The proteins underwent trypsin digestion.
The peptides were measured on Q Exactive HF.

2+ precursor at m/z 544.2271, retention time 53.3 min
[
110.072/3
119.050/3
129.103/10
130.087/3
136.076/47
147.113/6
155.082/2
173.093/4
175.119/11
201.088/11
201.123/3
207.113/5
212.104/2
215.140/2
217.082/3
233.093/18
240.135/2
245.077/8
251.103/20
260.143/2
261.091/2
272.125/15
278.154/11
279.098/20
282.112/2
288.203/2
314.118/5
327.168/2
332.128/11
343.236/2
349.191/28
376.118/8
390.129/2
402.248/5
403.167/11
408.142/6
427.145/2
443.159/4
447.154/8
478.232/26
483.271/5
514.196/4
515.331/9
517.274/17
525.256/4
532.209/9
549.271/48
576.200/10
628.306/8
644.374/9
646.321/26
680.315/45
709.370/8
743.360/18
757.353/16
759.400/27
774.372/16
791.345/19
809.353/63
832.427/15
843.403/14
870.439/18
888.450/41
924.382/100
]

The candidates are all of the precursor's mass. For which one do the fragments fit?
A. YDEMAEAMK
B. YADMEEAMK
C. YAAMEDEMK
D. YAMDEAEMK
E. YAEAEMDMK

Choice A (YDEMAEAMK).

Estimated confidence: 99%
Peak identities:
m/z 129.103: y1-18
m/z 130.087: y1-17
m/z 136.076: immonium Y
m/z 147.113: y1
m/z 173.093: int(AE-28)
m/z 201.088: int(AE)
m/z 217.082: int(DE-28)
m/z 245.077: int(DE)
m/z 251.103: a2
m/z 260.143: y2-18
m/z 261.091: b2-18
m/z 272.125: int(AEA)
m/z 278.154: y2
m/z 279.098: b2
m/z 314.118: int(EMA-18)
m/z 332.128: int(EMA)
m/z 349.191: y3
m/z 376.118: int(DEM)
m/z 390.129: b3-18
m/z 403.167: int(MAEA)
m/z 408.142: b3
m/z 447.154: int(DEMA)
m/z 478.232: y4
m/z 549.271: y5
m/z 680.315: y6
m/z 791.345: y7-18
m/z 809.353: y7
m/z 924.382: y8
Looks chimeric with: LQEKEDLQELNDR (3+, m/z 543.94): y1 175.119, y4 517.274, y5 646.321, b6 743.360, y6 774.372